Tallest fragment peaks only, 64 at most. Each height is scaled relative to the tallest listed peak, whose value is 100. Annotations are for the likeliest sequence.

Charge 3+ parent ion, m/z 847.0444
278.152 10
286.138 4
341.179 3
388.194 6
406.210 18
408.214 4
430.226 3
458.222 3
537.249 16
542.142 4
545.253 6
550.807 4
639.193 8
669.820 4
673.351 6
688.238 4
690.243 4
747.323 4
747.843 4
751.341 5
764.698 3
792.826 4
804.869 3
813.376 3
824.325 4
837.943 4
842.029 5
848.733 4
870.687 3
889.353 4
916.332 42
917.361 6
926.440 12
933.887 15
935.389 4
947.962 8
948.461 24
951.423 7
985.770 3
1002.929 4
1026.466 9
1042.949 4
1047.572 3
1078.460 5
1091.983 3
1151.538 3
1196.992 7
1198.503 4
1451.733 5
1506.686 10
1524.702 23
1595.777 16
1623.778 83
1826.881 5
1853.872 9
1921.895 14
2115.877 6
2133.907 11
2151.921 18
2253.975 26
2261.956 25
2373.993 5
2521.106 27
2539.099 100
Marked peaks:
ion	m/z
y(2)	278.152
b(3)	286.138
y(3)	406.210
a(5)	430.226
b(5)	458.222
y(4)	537.249
b(6)	545.253
b(7)	673.351
b(15)++	751.341
y(16)++	933.887
b(22)++	1196.992
b(20)-H2O	2115.877
b(20)	2133.907
y(20)	2253.975
b(21)	2261.956
Possible peptides:
1) DGITASKPEGTGWSNIPMC[Carbamidomethyl]MQMK [0.90]
Formula: C106H171N29O35S4; Monoisotopic mass: 2538.1375 Da; Precursor mass error: -10.3 ppm; Share of listed intensity explained: 23%; Bond coverage: 9 of 22; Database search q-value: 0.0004; Protein match: Fish-egg lectin (FEL, B5X7U2); Residues: 210-232; Order not fixed by the main ion series: D1-I3, T4-A5, P8-N15, I16-C19

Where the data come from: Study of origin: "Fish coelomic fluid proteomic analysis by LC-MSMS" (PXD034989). Proteins were subjected to digestion with trypsin. Acquisition instrument: timsTOF Pro.